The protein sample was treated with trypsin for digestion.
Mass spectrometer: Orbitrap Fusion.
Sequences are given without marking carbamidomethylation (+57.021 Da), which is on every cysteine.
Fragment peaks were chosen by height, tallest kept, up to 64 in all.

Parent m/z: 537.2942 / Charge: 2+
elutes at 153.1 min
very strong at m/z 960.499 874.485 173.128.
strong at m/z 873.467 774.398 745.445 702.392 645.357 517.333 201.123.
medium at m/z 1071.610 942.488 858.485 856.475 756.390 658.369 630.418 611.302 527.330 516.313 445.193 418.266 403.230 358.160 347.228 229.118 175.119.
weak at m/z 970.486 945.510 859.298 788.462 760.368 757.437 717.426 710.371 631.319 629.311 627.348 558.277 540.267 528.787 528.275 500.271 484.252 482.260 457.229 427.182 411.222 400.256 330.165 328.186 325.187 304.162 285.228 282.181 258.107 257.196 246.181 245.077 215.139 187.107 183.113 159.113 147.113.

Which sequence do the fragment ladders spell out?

The precursor sits at m/z 537.2942 with charge 2+, so the neutral mass is 1072.574 Da.

y ions in order from the C-terminus, measured from water plus a proton (19.018):
y1 175.119: +156.101 = R
y2 304.162: +129.043 = E
y3 403.230: +99.068 = V
y4 516.313: +113.083 = L/I
y5 645.357: +129.044 = E
y6 774.398: +129.041 = E
y7 873.467: +99.069 = V
y8 960.499: +87.032 = S
Taking the last y ion from MH+ leaves 113.08 = L/I

b series, read from the N-terminus, beginning at a proton (1.007):
b2 201.123: +200.116 = possibly L/I + S, or T + V
b 558.277: +357.154 = residues not identified by this step

The match is ISVEELVER (calculated mass 1072.576 Da). These steps cannot tell L from I.

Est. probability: 0.99
Fragment assignments:
m/z 159.113: internal-SV-CO
m/z 173.128: a2
m/z 175.119: y1
m/z 183.113: b2-H2O
m/z 187.107: internal-SV
m/z 201.123: b2
m/z 229.118: internal-VE
m/z 282.181: b3-H2O
m/z 304.162: y2
m/z 358.160: internal-VEE
m/z 403.230: y3
m/z 411.222: b4-H2O
m/z 445.193: internal-SVEE
m/z 516.313: y4
m/z 528.787: precursor-NH3^2+
m/z 540.267: b5-H2O
m/z 558.277: b5
m/z 627.348: y5-H2O
m/z 645.357: y5
m/z 756.390: y6-H2O
m/z 774.398: y6
m/z 873.467: y7
m/z 942.488: y8-H2O
m/z 960.499: y8